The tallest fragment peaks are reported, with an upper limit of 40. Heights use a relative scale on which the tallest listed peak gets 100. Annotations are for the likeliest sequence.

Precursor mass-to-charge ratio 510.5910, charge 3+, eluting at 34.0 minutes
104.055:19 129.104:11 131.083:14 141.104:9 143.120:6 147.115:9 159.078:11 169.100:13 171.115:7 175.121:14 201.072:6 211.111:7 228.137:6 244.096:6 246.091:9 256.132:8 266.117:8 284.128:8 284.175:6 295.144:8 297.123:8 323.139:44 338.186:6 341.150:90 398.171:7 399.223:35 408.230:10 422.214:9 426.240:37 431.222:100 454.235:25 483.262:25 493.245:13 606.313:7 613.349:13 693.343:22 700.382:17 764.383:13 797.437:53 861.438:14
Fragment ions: 104.055: Imm-M | 175.121: y1 | 246.091: b2 | 399.223: y7++ | 613.349: y5 | 700.382: y6 | 797.437: y7
Proposed peptide: MNESTGLPSSTIHR (probable, 90%)
Mods: none | Theoretical neutral mass: 1528.7304 Da | Cleavages seen: 5 of 13 | Precursor neutral mass: 1528.751 Da | Stretches of unproven order: M1-N2, E3-L7, S10-H13

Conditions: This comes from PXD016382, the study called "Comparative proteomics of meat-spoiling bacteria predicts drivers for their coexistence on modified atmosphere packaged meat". Experimental condition: material: bacterial cells; medium: meat simulation medium; time: exponential growth phase. Digestion protease: trypsin. Instrument used: Q Exactive HF-X. Fragmentation used: HCD.